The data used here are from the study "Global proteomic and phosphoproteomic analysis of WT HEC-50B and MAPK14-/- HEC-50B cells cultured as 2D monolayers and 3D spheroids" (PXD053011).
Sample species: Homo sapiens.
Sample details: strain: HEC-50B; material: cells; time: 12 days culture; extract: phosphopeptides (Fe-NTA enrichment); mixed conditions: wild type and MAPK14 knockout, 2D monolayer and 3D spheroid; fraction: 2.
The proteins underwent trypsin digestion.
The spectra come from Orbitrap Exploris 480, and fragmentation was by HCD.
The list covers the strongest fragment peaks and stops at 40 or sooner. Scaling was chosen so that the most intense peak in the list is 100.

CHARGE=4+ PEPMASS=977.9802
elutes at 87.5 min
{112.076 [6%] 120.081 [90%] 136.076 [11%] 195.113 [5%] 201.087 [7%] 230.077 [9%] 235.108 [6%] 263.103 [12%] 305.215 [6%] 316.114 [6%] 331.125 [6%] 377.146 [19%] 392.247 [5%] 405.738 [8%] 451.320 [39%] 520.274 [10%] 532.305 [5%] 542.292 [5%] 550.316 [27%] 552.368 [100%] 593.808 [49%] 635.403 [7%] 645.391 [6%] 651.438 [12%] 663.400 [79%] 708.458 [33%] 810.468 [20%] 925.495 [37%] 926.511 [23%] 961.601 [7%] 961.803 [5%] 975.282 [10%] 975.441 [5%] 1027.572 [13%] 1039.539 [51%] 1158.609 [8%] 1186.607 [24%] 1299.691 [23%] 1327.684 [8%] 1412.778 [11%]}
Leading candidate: (tmtpro)-SGTIFDNFLITNDEAYAEEFGNETW(diox)GVTK(tmtpro) [90%]
Mods: a TMTpro tag on the N-terminus, dioxidation on W25 and a TMTpro tag on K29
Chemical formula: C163[13C]14H260N36[15N]4O59
Monoisotopic mass: 3907.8925 Da
Intensity explained: 84%
Cleavages seen: 15 of 28
Neutral mass: 3907.892 Da
Assignments:
mz,ion
552.368,y2
120.081,imm. F
663.400,b4
1039.539,b7
451.320,y1
925.495,b6
708.458,y4
550.316,b3
1186.607,b8
1299.691,b9
810.468,b5
377.146,internal FDN
1027.572,y6
651.438,y3
263.103,internal FD
136.076,imm. Y
1412.778,b10
230.077,internal DN
1327.684,y9
1158.609,a8
201.087,internal EA
635.403,a4
316.114,internal DEA
305.215,cleaved tag
645.391,b4-H2O
331.125,internal TND
235.108,internal AY
392.247,b1
532.305,b3-H2O